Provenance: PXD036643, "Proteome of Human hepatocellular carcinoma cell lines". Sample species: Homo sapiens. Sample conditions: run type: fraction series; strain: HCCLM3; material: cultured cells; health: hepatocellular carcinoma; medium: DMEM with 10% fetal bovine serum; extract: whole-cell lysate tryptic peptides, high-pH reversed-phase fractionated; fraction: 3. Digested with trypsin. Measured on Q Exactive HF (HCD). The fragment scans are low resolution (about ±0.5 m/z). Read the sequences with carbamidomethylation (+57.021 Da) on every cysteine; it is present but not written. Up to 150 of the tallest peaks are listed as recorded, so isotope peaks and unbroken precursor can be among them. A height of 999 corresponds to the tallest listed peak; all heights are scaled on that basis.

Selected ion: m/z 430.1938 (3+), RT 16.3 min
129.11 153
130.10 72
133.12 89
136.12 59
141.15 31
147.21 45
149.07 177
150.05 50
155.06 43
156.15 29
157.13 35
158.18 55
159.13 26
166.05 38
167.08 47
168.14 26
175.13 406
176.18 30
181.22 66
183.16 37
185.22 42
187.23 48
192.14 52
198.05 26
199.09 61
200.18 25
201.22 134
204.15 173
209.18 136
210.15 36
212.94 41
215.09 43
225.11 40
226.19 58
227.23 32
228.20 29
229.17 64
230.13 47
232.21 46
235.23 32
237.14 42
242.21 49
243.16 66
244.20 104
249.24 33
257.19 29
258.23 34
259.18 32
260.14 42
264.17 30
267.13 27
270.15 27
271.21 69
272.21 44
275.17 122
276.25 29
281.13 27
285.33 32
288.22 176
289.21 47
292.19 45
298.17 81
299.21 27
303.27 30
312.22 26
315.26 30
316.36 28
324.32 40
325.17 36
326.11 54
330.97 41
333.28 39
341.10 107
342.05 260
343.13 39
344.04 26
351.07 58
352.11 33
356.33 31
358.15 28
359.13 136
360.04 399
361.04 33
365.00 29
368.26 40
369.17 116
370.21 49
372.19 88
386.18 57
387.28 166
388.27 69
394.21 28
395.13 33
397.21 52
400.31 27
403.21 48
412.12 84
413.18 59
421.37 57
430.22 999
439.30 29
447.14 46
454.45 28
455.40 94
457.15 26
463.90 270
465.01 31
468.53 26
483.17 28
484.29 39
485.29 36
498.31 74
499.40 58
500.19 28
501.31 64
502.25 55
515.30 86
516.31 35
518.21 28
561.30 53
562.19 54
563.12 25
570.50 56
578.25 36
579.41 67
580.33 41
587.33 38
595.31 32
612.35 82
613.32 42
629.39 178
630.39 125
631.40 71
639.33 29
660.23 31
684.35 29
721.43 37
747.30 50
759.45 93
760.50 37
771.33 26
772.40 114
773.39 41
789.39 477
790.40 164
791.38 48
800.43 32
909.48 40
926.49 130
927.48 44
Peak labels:
175.13,y1 +R
288.22,y2 +I
387.28,y3 +V
515.30,y4 +Q
629.39,y5 +N
315.26,y5++
789.39,y6 +C
926.49,y7 +H
463.90,y7++
579.41,y9++ +CA
292.19,b2 +MC
660.23,b5 +AHC
501.31,b8++ +NQV
157.13,y1-H2O
271.21,y2-NH3
498.31,y4-NH3
516.31,y4 iso1
790.40,y6 iso1
927.48,y7 iso1
Plausible peptides:
* MCAHCNQVIR, probability 99%
Monoisotopic mass: 1287.5635 Da
Error: -3.0 ppm
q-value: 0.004
Source protein: PDZ and LIM domain protein 5 (PDLIM5, Q96HC4)
Protein positions: 419-428
Species: Homo sapiens
Observed mass: 1287.560 Da
Peptide ends: one end was not made by the enzyme